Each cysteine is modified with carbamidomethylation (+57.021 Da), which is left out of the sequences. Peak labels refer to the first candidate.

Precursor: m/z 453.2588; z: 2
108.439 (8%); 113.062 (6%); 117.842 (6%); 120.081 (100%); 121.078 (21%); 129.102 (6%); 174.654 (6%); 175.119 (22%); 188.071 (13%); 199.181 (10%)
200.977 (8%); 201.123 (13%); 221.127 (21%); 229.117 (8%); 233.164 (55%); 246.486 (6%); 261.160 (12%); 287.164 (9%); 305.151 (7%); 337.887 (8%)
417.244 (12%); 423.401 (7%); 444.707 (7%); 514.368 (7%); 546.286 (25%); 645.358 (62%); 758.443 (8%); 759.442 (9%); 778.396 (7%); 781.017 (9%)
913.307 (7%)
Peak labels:
| m/z | ion |
|---|---|
| 175.119 | y1 |
| 417.244 | y3 |
| 546.286 | y4 |
| 645.358 | y5 |
| 758.443 | y6 |
| 261.160 | b2 |
| 233.164 | a2 |
| 201.123 | internal-VE-CO |
| 229.117 | internal-VE |
| 120.081 | F immonium |
Matches:
- FLVELER: 0.90
- IFVELER: 0.05
Another sequence also explains some of the peaks.
Modifications: none; Share of listed intensity explained: 63%; Cleavages seen: 5 of 6; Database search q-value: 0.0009

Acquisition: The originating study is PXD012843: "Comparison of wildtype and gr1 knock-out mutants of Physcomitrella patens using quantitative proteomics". The sample was prepared from Physcomitrium patens. Conditions of this sample: material: protonema; treatment: high light; time: 1 h; mixed genotypes: wild type background (plastid roGFP2 sensor line) and gr1 knockout. Cleavage enzyme: trypsin. These are HCD spectra acquired on Q Exactive.